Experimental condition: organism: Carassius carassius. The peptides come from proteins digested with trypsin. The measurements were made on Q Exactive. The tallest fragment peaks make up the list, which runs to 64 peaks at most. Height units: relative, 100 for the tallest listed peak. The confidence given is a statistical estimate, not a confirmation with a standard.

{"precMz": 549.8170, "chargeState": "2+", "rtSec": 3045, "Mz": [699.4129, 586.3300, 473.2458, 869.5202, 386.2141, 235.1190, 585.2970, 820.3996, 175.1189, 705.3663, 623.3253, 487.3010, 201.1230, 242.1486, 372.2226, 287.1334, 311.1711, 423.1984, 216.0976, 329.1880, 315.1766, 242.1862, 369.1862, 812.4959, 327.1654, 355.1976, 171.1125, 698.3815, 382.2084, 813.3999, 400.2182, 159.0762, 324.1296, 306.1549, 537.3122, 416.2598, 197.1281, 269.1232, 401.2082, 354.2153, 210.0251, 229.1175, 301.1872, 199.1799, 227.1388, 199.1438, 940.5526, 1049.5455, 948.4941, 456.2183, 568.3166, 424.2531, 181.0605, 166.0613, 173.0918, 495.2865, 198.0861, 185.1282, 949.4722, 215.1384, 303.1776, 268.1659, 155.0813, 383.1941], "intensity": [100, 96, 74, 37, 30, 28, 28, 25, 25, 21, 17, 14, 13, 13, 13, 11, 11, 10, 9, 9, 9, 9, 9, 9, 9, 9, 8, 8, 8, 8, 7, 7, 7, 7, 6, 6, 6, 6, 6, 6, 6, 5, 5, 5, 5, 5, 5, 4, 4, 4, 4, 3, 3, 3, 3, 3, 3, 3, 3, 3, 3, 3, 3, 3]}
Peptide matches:
1) ASAGLLLSGPGR, 0.99
Modified residues: none
Molecular formula: C47H83N15O15
Monoisotopic mass: 1097.6193 Da
Precursor error: +0.1 ppm
Bond coverage: 8 of 11
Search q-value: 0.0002
Measured neutral mass: 1097.619 Da
Residues whose order the peaks leave open: A1-S2, G9-G11
Identified fragments: 155.08 internal-GP; 159.08 b2; 171.11 internal-GL; 175.12 y1; 198.09 internal-SAG-H2O; 201.12 internal-LS; 216.10 internal-SAG; 242.15 internal-AGL; 269.12 b4-H2O; 287.13 b4; 355.20 internal-LSGP; 369.19 y4-NH3; 372.22 a5; 382.21 b5-H2O; 386.21 y4; 400.22 b5; 456.22 y5-NH3; 473.25 y5; 495.29 b6-H2O; 568.32 y6-H2O; 586.33 y6; 699.41 y7; 812.50 y8; 869.52 y9; 940.55 y10